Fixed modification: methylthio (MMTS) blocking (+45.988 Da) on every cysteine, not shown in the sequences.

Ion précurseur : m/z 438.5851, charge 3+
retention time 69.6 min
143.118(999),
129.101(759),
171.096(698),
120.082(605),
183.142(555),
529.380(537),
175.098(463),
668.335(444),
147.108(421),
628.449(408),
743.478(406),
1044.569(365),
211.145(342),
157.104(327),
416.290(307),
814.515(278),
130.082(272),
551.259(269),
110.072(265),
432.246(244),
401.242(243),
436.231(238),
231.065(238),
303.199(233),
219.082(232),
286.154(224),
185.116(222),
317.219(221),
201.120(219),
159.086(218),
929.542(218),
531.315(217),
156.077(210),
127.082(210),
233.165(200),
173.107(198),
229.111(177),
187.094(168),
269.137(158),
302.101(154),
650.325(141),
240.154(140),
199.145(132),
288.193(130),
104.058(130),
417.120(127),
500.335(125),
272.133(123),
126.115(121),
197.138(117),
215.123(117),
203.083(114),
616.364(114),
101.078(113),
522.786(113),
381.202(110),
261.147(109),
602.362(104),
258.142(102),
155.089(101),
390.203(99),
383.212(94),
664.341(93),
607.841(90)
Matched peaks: 129.101 a2, 529.380 y4, 628.449 y5, 743.478 y6, 1044.569 y9, 814.515 y7, 929.542 y8, 302.101 DDA internal, 522.786 y9^2+, 607.841 y11^2+
Best hit: VGLDDADVLIRK
Conf.: firm, 99%
Other candidates: n/a
Calculated monoisotopic mass: 1312.7351 Da; Bond coverage: 7 of 11; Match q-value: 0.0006; Protein's organism: Solanum tuberosum; Observed mass: 1312.733 Da; Residues whose order the peaks leave open: G2-L3, L9-K12

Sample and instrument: The sample was obtained from Solanum tuberosum. The sample: material: tuber tissue. The enzyme used for digestion was trypsin. Acquired on Q Exactive.